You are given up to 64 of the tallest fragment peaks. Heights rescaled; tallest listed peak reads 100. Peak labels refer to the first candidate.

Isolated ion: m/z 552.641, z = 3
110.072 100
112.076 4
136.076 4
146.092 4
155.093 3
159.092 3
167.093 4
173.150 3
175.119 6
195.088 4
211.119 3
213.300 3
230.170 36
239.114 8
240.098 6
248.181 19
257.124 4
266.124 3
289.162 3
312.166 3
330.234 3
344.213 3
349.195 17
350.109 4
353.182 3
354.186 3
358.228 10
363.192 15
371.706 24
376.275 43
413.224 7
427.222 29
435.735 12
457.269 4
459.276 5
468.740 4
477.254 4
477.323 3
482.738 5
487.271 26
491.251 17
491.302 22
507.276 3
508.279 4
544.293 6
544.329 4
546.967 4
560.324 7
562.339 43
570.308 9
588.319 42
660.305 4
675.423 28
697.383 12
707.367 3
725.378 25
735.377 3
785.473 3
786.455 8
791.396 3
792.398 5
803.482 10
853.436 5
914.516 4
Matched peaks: {"376.275": "y1 +K[TMT6plex]", "491.302": "y2 +D", "562.339": "y3 +A", "675.423": "y4 +L", "803.482": "y5 +Q", "358.228": "b1 +[TMT6plex]-Q", "487.271": "b2 +E", "588.319": "b3 +T", "725.378": "b4 +H", "363.192": "b4++", "853.436": "b5 +Q", "427.222": "b5++", "491.251": "b6++ +Q", "544.329": "y3-H2O", "785.473": "y5-H2O", "786.455": "y5-NH3", "914.516": "y6-NH3", "457.269": "y6-H2O++", "570.308": "b3-H2O", "707.367": "b4-H2O", "354.186": "b4-H2O++", "482.738": "b6-NH3++", "330.234": "a1", "459.276": "a2", "560.324": "a3", "697.383": "a4", "546.967": "parent-NH3+++", "211.119": "internal TH-CO", "239.114": "internal TH", "257.124": "internal QQ", "266.124": "internal HQ", "110.072": "imm(H)", "230.170": "whole tag"}
Matches: {"[TMT6plex]-QETHQQLADK[TMT6plex]": "secure, 99%"}
PTMs: a TMT 6/10/11-plex tag on the N-terminus and a TMT 6/10/11-plex tag on K10
Matched intensity: 75%
Observed mass: 1654.901 Da

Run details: The origin of the sample is Equus caballus. Conditions of this sample: strain: Warmblood; material: gluteus medius muscle; mixed groups: myofibrillar myopathy and control horses in one TMT10 set; extract: RIPA buffer protein extract, tryptic peptides. Enzymatic digestion was performed using trypsin. Source instrument: Q Exactive HF.